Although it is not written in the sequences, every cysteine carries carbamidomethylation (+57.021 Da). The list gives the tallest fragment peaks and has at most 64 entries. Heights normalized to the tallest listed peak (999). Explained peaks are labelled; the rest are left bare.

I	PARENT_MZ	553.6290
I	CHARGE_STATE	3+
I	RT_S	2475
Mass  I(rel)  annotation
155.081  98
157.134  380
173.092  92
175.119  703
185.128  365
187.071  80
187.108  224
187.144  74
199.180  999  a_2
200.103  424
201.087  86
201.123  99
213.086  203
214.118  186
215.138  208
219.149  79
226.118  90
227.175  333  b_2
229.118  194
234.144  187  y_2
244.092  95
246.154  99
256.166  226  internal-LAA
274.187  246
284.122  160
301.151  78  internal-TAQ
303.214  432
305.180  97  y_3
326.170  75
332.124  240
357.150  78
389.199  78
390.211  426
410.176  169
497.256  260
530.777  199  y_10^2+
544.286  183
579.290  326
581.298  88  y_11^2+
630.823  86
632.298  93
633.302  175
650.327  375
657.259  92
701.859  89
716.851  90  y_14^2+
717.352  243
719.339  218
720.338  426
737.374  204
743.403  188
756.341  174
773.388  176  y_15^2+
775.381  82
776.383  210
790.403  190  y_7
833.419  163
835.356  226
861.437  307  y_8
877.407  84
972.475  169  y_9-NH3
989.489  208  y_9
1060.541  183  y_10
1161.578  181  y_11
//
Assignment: ILAAETAQADQNKASK (99%)
Modified residues: none | Elemental formula: C69H119N21O26 | Precursor mass error: +1.0 ppm | Explained intensity: 28% | From protein: Serine--tRNA ligase (serS, Q5LR07) | Position in protein: 41-56 | Taxon: Ruegeria pomeroyi | Residues the ladder does not order: A3-E5, D10-K13, S15-K16

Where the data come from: Species listed for the study: Alteromonas macleodii and Ruegeria pomeroyi DSS-3. Sample details: strain: DSS-3; material: cells; medium: acetate. The enzyme used for digestion was trypsin. Analysis was carried out on Orbitrap Fusion.